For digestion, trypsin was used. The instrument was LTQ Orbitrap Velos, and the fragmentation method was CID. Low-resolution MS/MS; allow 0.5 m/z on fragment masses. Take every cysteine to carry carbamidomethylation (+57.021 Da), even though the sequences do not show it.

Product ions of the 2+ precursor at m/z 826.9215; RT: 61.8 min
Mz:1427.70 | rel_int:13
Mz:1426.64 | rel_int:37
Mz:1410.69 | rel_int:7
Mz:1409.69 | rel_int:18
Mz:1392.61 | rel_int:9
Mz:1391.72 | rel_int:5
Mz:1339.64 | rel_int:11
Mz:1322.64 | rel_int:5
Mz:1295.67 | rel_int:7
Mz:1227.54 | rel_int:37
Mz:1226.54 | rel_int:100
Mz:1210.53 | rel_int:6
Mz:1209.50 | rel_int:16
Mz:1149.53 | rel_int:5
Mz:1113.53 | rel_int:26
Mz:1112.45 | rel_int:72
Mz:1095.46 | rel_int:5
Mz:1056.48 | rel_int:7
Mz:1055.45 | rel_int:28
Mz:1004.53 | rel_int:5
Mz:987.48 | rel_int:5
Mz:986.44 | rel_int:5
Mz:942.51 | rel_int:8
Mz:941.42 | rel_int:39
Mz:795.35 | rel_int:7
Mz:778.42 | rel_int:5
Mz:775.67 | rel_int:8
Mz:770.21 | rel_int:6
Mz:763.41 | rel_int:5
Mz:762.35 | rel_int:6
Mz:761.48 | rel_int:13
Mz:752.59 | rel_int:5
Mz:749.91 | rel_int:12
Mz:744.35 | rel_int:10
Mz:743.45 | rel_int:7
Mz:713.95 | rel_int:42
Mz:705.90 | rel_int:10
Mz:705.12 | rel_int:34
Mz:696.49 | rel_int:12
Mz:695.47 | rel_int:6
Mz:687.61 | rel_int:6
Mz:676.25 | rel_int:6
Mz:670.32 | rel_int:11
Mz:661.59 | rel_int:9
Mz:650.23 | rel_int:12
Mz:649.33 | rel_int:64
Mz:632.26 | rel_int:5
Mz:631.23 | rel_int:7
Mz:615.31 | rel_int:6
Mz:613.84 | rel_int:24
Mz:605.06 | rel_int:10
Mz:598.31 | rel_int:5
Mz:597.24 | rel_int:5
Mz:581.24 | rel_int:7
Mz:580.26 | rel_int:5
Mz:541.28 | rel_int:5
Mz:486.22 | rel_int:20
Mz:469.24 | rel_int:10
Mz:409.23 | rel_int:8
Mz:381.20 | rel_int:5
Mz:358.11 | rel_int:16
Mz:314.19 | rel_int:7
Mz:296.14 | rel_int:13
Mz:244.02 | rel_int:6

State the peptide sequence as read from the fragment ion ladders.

For the precursor at m/z 826.9215 in charge state 2+, the neutral mass is 1651.828 Da.

y fragments, read from the C-terminus, starting with one water and one proton (19.018):
y2 244.02: +225.00 = a mass that would fit K/Q + P
y3 358.11: +114.09 = N
y4 486.22: +128.11 = K/Q
y5 649.33: +163.11 = Y
y7 941.42: +292.09 = a mass that would fit E + Y
y8 1055.45: +114.03 = N
y9 1112.45: +57.00 = G
y10 1226.54: +114.09 = N
y11 1339.64: +113.10 = L/I
y12 1426.64: +87.00 = S
MH+ minus the last y ion: 226.20 = a mass that would fit E + P, or L/I + L/I

b ladder from the N-terminus, baseline proton = 1.007:
b ion 314.19: +313.18 = residues left unassigned
b ion 541.28: +227.09 = a mass that would fit A + R, or K/Q + V, or L/I + N
b ion 598.31: +57.03 = G
b ion 1004.53: +406.22 = residues left unassigned
b ion 1295.67: +291.14 = a mass that would fit C(+57.02) + M, or K/Q + Y
b ion 1409.69: +114.02 = N
Taking water and the last b ion from MH+ leaves 225.14 = a mass that would fit K/Q + P

Together the steps give <226.20>SLNGN<292.09>Y(K/Q)N<225.00>, with each open stretch written as its mass. L is written for L/I.

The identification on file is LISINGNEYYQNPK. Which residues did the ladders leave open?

226.20: LI, 226.168 by calculation
292.09: EY, 292.106 by calculation
225.00: PK, 225.148 by calculation
Its calculated mass is 1651.821 Da, and the precursor gives 1651.828.

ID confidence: firm
Peak annotations: {"y2": 244.02, "y3": 358.11, "y4": 486.22, "y5": 649.33, "y7": 941.42, "y8": 1055.45, "y9": 1112.45, "y10": 1226.54, "y10^2": 613.84, "y11": 1339.64, "y11^2": 670.32, "y12": 1426.64, "y12^2": 713.95, "b3": 314.19, "b5": 541.28, "b6": 598.31, "b9": 1004.53, "b11": 1295.67, "b12": 1409.69, "y4-NH3": 469.24, "y5-H2O": 631.23, "y6-NH3": 795.35, "y9-NH3": 1095.46, "y10-NH3": 1209.50, "y11-NH3": 1322.64, "y13-H2O^2": 761.48, "b3-H2O": 296.14, "b4-H2O": 409.23, "b6-H2O": 580.26, "b6-NH3": 581.24, "b7-NH3": 695.47, "b9-H2O": 986.44, "b10-H2O": 1149.53, "b12-H2O": 1391.72, "b12-NH3": 1392.61, "y5 M+1": 650.23, "y7 M+1": 942.51, "y8 M+1": 1056.48, "y9 M+1": 1113.53, "y10-NH3 M+1": 1210.53, "y10 M+1": 1227.54, "b12 M+1": 1410.69, "y12 M+1": 1427.70}